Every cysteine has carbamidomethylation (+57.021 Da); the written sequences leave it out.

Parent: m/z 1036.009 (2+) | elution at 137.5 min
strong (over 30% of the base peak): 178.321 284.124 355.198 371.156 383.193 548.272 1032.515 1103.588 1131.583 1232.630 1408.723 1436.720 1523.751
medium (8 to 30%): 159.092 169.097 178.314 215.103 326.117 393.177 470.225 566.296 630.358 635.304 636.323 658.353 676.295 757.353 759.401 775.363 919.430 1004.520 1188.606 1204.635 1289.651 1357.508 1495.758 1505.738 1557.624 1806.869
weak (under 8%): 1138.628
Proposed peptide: RESATITCLVTGFSPADVF
Conf.: very strong, 99%
Modifications: only the fixed ones
Formula: C91H143N23O30S
Calculated monoisotopic mass: 2070.0092 Da
Order not shown by the fragments: R1-I6, P15-D17, V18-F19
Fragment assignments: 169.10: int. PA, 215.10: int. DV, 284.12: int. PAD, 371.16: int. SPAD, 383.19: int. PADV, 393.18: int. TGFS, 548.27: y(5), 566.30: b(10)(2+), 630.36: a(6), 635.30: y(6), 636.32: b(12)-18(2+), 658.35: b(6), 759.40: b(7), 919.43: b(8), 1004.52: a(9), 1032.52: b(9), 1103.59: a(10), 1131.58: b(10), 1204.64: a(11), 1232.63: b(11), 1289.65: b(12), 1408.72: a(13), 1436.72: b(13), 1495.76: a(14), 1505.74: b(14)-18, 1523.75: b(14), 1806.87: b(17)

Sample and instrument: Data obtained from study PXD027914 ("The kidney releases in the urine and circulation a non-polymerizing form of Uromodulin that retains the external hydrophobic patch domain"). Sample organism: Homo sapiens. The sample: method: Orbitrap Fusion Lumos, chymotrypsin digest, EThcD. Proteolysis was carried out with chymotrypsin. Ions fragmented via HCD.